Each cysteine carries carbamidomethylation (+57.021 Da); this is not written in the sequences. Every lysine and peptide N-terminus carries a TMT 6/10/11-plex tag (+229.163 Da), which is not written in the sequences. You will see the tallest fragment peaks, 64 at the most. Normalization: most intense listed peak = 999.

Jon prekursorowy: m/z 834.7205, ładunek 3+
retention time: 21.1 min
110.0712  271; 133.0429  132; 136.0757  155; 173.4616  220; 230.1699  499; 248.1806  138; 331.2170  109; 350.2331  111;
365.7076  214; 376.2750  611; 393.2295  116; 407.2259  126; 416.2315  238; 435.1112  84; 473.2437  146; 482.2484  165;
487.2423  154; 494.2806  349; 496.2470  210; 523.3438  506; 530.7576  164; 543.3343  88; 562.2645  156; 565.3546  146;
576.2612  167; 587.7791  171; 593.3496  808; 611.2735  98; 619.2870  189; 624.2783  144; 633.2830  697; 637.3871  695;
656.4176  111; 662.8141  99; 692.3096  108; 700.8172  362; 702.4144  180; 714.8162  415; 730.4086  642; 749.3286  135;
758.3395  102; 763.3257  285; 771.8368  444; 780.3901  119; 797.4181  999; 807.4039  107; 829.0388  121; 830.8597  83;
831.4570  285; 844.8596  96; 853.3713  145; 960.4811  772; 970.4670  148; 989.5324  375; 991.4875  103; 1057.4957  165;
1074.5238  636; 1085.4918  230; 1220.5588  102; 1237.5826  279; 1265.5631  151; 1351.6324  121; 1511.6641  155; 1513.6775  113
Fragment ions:
imm(H) 110.0712
imm(C(cam)) 133.0429
imm(Y) 136.0757
tag ion 230.1699
b1 331.2170
b4 2+ 365.7076
y1 376.2750
b5-H2O 2+ 407.2259
b5 2+ 416.2315
int(CCN) 435.1112
b6-H2O 2+ 487.2423
b2 494.2806
b6 2+ 496.2470
y2 523.3438
a3 565.3546
b7 2+ 576.2612
b3 593.3496
b8-H2O 2+ 624.2783
b8 2+ 633.2830
y3 637.3871
a4 702.4144
b9 2+ 714.8162
b4 730.4086
b10-NH3 2+ 763.3257
b10 2+ 771.8368
y4-NH3 780.3901
y4 797.4181
precursor-NH3 3+ 829.0388
b5 831.4570
b11-NH3 2+ 844.8596
b11 2+ 853.3713
y5 960.4811
b6 991.4875
y6-NH3 1057.4957
y6 1074.5238
y7-NH3 1220.5588
y7 1237.5826
b8 1265.5631
y8 1351.6324
y9 1511.6641
Peptide matches:
* TYVHTCCNYNYCNFK	0.99
Elemental formula: C104[13C]8H162N26[15N]2O31S3; Calculated monoisotopic mass: 2501.1332 Da; Precursor mass error: +2.6 ppm; Explained intensity: 77%; Cleavages seen: 14 of 14; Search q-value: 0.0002; From protein: Prostate and testis expressed protein 3 (PATE3, B3GLJ2); Residues: 83-97

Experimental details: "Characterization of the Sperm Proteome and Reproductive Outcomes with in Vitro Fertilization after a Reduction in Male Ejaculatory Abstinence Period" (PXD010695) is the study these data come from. Sample source (organism): Homo sapiens. Conditions of this sample: material: sperm from semen; clinical group: normal. Proteins were proteolysed with trypsin. Measured on Orbitrap Fusion (HCD).